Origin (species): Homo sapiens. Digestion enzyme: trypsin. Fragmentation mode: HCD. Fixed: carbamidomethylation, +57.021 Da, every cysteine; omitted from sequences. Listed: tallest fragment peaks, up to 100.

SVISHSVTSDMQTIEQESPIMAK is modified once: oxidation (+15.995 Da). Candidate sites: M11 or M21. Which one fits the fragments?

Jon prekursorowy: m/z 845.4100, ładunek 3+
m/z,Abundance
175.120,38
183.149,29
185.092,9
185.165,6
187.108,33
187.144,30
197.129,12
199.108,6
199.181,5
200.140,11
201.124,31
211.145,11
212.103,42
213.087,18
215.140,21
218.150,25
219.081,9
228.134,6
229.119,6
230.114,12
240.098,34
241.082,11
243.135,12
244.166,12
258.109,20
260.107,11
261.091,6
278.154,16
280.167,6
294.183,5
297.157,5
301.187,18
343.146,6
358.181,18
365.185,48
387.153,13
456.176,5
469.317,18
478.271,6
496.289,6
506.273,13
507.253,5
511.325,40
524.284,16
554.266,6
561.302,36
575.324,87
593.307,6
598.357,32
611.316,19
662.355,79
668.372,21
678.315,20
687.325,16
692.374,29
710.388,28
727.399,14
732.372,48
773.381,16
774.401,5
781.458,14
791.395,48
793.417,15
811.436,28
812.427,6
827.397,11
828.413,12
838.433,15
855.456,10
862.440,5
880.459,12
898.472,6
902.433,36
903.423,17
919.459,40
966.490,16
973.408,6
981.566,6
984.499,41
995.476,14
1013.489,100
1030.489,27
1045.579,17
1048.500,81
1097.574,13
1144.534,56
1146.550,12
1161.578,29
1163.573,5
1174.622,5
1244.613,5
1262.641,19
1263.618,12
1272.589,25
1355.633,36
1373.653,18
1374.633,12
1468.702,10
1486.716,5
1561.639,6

The assignment to M21 agrees with y5 at 575.324, y6 at 662.355 and y9 at 1048.500, while the assignment to M11 does not. site: M21 | peptide: SVISHSVTSDMQTIEQESPIM[Oxidation]AK.

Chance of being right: 99%
Assignments: y2 218.150, y3 365.185, y4 478.271, y5 575.324, y6 662.355, y7 791.395, y8 919.459, y9 1048.500, y10 1161.578, y11 1262.641, b2 187.108, b5 524.284, b6 611.316, b7 710.388, b8 811.436, b9 898.472, b10 1013.489, b10²⁺ 507.253, b11 1144.534, b12 1272.589, b13 1373.653, b13²⁺ 687.325, b14 1486.716, y2-H2O 200.140, y2-NH3 201.124, y3-CH4SO 301.187, y5-CH4SO 511.325, y6-CH4SO 598.357, y7-CH4SO 727.399, y7-H2O 773.381, y8-CH4SO 855.456, y8-NH3 902.433, y9-CH4SO 984.499, y9-H2O 1030.489, y11-H2O 1244.613, b5-H2O 506.273, b6-H2O 593.307, b6-H2O²⁺ 297.157, b7-H2O 692.374, b8-H2O 793.417, b9-H2O 880.459, b10-H2O 995.476, b13-H2O 1355.633, b13-H2O²⁺ 678.315, b14-H2O 1468.702, a5 496.289, PI-CO internal 183.149, SP internal 185.092, TI-CO internal 187.144, TI-H2O internal 197.129, PI internal 211.145, QT-H2O internal 212.103, TI internal 215.140, M[Oxidation]A internal 219.081, QT internal 230.114, EQ-H2O internal 240.098, IE internal 243.135, EQ internal 258.109, MQ internal 260.107, PIM[Oxidation] internal 358.181, EQE internal 387.153